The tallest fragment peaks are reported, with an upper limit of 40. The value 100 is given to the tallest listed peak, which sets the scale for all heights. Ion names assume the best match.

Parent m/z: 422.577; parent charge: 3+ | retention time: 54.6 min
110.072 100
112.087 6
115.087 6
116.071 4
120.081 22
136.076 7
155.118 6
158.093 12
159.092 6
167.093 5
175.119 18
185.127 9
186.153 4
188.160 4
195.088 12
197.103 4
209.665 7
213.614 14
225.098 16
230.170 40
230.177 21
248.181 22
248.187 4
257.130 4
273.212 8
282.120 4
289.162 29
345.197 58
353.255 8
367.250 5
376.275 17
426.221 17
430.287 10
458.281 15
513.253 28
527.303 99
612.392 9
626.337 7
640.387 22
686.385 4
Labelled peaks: {"175.119": "y1 +R", "289.162": "y3 +GG", "426.221": "y4 +H", "213.614": "y4(2+)", "513.253": "y5 +S", "257.130": "y5(2+)", "626.337": "y6 +L", "345.197": "b1 +(tmt)-D", "458.281": "b2 +L", "527.303": "b3 +S(-h2o)", "640.387": "b4 +L", "158.093": "y1-NH3", "430.287": "a2", "612.392": "a4", "167.093": "internal HG-CO", "195.088": "internal HG", "197.103": "internal SH-CO", "225.098": "internal SH", "282.120": "internal SHG", "110.072": "H immonium", "112.087": "R-NH3 immonium", "230.170": "whole tag"}
Candidate sequences:
1) (tmt)-DLS(-h2o)LLSHGGR (probable, 90%)
Elemental formula: C52[13C]4H93N16[15N]O16 | Monoisotopic mass: 1264.7091 Da | Backbone bonds with an ion: 8 of 9 | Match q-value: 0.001 | Source protein: Quinone oxidoreductase (CRYZ, Q08257) | Position in protein: 233-242 | Species: Homo sapiens

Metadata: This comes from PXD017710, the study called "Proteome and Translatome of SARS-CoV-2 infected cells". organism=Homo sapiens. Sample conditions: run type: fraction series; material: cells; fraction: 8. The protease here was trypsin. The peptide ions were fragmented by HCD; the mass spectrometer was Q Exactive HF.